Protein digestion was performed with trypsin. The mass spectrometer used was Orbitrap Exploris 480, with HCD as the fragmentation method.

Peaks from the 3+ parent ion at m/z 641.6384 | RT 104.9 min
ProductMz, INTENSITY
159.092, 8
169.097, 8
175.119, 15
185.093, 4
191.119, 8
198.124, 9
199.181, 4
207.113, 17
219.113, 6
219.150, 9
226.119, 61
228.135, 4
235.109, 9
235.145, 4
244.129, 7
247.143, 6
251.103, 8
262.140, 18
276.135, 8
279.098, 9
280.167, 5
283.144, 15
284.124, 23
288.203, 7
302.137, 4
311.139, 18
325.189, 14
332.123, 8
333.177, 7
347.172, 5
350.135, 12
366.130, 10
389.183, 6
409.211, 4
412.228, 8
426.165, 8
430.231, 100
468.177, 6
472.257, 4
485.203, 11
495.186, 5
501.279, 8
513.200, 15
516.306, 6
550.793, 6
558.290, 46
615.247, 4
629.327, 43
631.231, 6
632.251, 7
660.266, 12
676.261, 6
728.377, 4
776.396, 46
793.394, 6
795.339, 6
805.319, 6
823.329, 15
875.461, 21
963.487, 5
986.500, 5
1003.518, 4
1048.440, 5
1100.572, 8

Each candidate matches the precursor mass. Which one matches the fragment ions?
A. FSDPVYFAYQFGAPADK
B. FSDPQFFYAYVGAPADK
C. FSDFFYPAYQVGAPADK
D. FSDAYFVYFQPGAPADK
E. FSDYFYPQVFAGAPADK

E: FSDYFYPQVFAGAPADK.

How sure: 0.99
Matched peaks: 169.097 (internal AP); 191.119 (internal FA-CO); 198.124 (internal PQ-CO); 207.113 (a2); 219.113 (internal FA); 219.150 (internal VF-CO); 226.119 (internal PQ); 228.135 (internal QV); 235.109 (b2); 244.129 (y2-H2O); 247.143 (internal VF); 251.103 (internal DY-CO); 262.140 (y2); 276.135 (internal FAG); 279.098 (internal DY); 283.144 (internal YF-CO); 284.124 (internal PAD); 311.139 (internal YF); 325.189 (internal PQV); 332.123 (b3-H2O); 333.177 (y3); 347.172 (internal FAGA); 350.135 (b3); 366.130 (internal SDY); 389.183 (internal YPQ); 426.165 (internal DYF); 430.231 (y4); 472.257 (internal PQVF); 485.203 (a4); 495.186 (b4-H2O); 513.200 (b4); 550.793 (y11 2+); 558.290 (y6); 629.327 (y7); 660.266 (b5); 776.396 (y8); 795.339 (a6); 805.319 (b6-H2O); 823.329 (b6); 875.461 (y9); 986.500 (y10-NH3); 1003.518 (y10); 1048.440 (b8); 1100.572 (y11)